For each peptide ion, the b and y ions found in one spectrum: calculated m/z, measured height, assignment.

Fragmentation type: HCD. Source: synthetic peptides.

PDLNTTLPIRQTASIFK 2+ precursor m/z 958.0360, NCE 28
mz:294.181, intensity:0.44, id:y2;
mz:754.907, intensity:0.22, id:b14 2+;
mz:755.393, intensity:0.22, id:b7;
mz:851.996, intensity:1.00, id:y15 2+;
mz:1160.679, intensity:0.44, id:y10;
mz:1621.891, intensity:0.11, id:b15

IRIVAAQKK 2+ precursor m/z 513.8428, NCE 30
mz:147.113, intensity:0.54, id:y1;
mz:270.192, intensity:0.07, id:b2;
mz:275.208, intensity:0.30, id:y2;
mz:312.713, intensity:0.03, id:b6 2+;
mz:403.266, intensity:0.03, id:y3;
mz:440.790, intensity:0.05, id:b8 2+;
mz:474.303, intensity:0.03, id:y4;
mz:482.345, intensity:0.13, id:b4;
mz:545.341, intensity:0.07, id:y5;
mz:553.382, intensity:0.17, id:b5;
mz:624.419, intensity:0.46, id:b6;
mz:644.409, intensity:0.03, id:y6;
mz:752.478, intensity:1.00, id:b7;
mz:757.493, intensity:0.11, id:y7;
mz:880.573, intensity:0.63, id:b8

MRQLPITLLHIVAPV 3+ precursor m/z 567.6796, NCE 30
mz:118.086, intensity:0.02, id:y1;
mz:215.139, intensity:1.00, id:y2;
mz:286.176, intensity:0.11, id:y3;
mz:313.676, intensity:0.10, id:b5 2+;
mz:370.218, intensity:0.01, id:b6 2+;
mz:416.207, intensity:0.02, id:b3;
mz:420.742, intensity:0.03, id:b7 2+;
mz:477.284, intensity:0.09, id:b8 2+;
mz:529.292, intensity:0.09, id:b4;
mz:533.826, intensity:0.08, id:b9 2+;
mz:602.355, intensity:1.00, id:b10 2+;
mz:658.897, intensity:0.66, id:b11 2+;
mz:708.431, intensity:0.63, id:b12 2+;
mz:739.428, intensity:0.04, id:b6;
mz:743.950, intensity:0.70, id:b13 2+;
mz:748.472, intensity:0.05, id:y7;
mz:840.476, intensity:0.03, id:b7;
mz:953.560, intensity:0.05, id:b8;
mz:962.603, intensity:0.02, id:y9;
mz:1066.644, intensity:0.24, id:b9;
mz:1203.703, intensity:0.01, id:b10

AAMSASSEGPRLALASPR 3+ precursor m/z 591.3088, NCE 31
mz:143.081, intensity:0.08, id:b2;
mz:175.119, intensity:0.01, id:y1;
mz:272.172, intensity:0.01, id:y2;
mz:274.122, intensity:0.02, id:b3;
mz:361.154, intensity:0.02, id:b4;
mz:490.804, intensity:0.01, id:y9 2+;
mz:519.314, intensity:0.12, id:y10 2+;
mz:583.836, intensity:0.04, id:y11 2+;
mz:614.362, intensity:0.01, id:y6;
mz:627.352, intensity:0.10, id:y12 2+;
mz:670.868, intensity:0.38, id:y13 2+;
mz:706.386, intensity:0.42, id:y14 2+;
mz:749.902, intensity:1.00, id:y15 2+;
mz:815.422, intensity:0.39, id:y16 2+;
mz:850.941, intensity:0.04, id:y17 2+